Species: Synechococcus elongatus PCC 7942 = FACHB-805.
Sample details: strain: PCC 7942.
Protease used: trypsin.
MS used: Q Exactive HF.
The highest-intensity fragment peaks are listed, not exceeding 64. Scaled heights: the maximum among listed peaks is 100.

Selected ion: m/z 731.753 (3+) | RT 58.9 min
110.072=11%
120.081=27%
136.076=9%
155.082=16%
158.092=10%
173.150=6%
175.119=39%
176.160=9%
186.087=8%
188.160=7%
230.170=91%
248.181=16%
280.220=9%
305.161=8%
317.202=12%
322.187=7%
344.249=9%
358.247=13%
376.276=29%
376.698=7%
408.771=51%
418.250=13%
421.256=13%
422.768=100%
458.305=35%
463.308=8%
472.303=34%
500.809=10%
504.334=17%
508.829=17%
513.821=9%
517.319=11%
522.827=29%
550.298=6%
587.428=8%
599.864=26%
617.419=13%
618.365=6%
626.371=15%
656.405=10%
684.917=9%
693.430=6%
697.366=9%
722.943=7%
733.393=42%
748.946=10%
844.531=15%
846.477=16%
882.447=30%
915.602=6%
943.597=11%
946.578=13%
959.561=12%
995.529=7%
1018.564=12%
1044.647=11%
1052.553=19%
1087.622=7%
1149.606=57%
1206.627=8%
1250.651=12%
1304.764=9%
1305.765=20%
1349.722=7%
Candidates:
1. [TMT6plex]-K[TMT6plex]QEVTPGIGQFEVFR (secure)
Mods: a TMT 6/10/11-plex tag on the N-terminus and a TMT 6/10/11-plex tag on K1 | Elemental formula: C95[13C]8H163N23[15N]2O27 | Intensity explained: 58% | Protein: Glutathione S-transferase (Synpcc7942_0788, Q31Q49) | Protein positions: 29-43 | Measured neutral mass: 2192.237 Da | Order not fixed by the main ion series: none
Annotated peaks:
  422.77 b3 2+
  230.17 tag ion
  1149.61 y10
  175.12 y1
  472.30 b4 2+
  882.45 y7
  522.83 b5 2+
  120.08 immonium F
  599.86 b7 2+
  1052.55 y9
  155.08 internal-PG
  844.53 b3
  421.26 y3
  358.25 b2 2+
  1250.65 y11
  1044.65 b5
  943.60 b4
  158.09 y1-NH3
  748.95 b10 2+
  656.41 b8 2+
  684.92 b9 2+
  697.37 y5
  513.82 b5-H2O 2+
  305.16 y2-NH3
  186.09 internal-GQ
  587.43 b1
  995.53 y8
  322.19 y2
  1349.72 y12
  550.30 y4
  915.60 a4
Looks chimeric with: [TMT6plex]-STVTDLLQK[TMT6plex] (2+), giving y1 376.28, b2 418.25, y2 504.33, b3 517.32, y3 617.42, b4 618.37, b5 733.39, b6 846.48, y6 946.58, b7 959.56, b8 1087.62